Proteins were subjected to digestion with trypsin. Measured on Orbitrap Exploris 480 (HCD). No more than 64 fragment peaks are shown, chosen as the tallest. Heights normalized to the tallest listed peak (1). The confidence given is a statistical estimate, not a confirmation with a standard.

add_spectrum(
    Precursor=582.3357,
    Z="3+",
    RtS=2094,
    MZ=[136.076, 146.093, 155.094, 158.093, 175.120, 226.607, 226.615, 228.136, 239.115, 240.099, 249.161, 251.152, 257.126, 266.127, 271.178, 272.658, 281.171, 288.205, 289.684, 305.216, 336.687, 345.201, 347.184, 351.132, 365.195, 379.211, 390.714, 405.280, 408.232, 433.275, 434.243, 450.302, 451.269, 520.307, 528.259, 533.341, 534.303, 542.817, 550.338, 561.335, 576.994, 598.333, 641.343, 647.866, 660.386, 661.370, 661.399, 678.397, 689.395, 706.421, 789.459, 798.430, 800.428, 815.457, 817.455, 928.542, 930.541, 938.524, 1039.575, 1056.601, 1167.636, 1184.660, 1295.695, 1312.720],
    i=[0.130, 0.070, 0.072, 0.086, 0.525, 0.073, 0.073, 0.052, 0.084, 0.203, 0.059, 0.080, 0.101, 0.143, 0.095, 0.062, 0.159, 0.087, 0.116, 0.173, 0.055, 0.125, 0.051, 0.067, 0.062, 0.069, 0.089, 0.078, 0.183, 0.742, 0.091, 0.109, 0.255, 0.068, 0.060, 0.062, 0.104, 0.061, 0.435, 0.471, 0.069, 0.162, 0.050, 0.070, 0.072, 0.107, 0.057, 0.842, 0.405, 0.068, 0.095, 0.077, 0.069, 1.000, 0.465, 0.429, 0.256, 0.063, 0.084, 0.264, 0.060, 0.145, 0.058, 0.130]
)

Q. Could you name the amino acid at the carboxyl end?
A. R, that is, arginine.

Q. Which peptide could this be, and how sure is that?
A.
- [+304.2071]-QQQQLHQVYIR [almost certain, 99%]

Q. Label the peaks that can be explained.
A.
Imm-Y 136.076
y1-NH3 158.093
y1 175.120
internal-QV 228.136
internal-LH 251.152
internal-QQ 257.126
internal-HQ 266.127
y2-NH3 271.178
y2 288.205
intact tag 305.216
internal-HQV 365.195
internal-QLH 379.211
a1 405.280
y6^2 408.232
b1 433.275
y3-NH3 434.243
y3 451.269
internal-HQVY 528.259
a2 533.341
b6^2 534.303
y4 550.338
b2 561.335
b7^2 598.333
b8^2 647.866
y5-NH3 661.370
a3 661.399
y5 678.397
b3 689.395
a4 789.459
y6-NH3 798.430
b4-NH3 800.428
y6 815.457
b4 817.455
y7 928.542
b5 930.541
y8-NH3 1039.575
y8 1056.601
y9-NH3 1167.636
y9 1184.660
y10-NH3 1295.695
y10 1312.720

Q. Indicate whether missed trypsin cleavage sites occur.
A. Zero.

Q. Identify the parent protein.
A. TBC1 domain family member 30 (Tbc1d30, Q69ZT9), residues 489 to 499.